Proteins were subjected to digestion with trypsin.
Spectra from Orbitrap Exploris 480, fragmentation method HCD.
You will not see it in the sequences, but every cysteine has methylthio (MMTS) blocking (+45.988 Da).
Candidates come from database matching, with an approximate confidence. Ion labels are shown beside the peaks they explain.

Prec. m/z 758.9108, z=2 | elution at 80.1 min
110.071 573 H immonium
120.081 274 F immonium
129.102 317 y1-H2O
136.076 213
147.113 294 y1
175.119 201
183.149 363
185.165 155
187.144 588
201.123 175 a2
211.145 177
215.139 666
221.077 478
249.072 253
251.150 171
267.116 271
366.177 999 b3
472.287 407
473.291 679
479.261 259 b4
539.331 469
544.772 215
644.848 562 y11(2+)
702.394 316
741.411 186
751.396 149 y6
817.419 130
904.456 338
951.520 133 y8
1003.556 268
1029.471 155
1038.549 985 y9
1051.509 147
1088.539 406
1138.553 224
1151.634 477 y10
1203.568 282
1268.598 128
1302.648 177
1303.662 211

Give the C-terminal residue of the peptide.
Lysine, written K.

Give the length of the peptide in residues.
The peptide has 13 residues.

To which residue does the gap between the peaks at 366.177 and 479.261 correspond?
Gap of 113.084 observed, consistent with residue mass 113.084 for leucine or isoleucine (L/I).

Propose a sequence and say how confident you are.
DLHISTVEFTNLK
Certainty: 0.99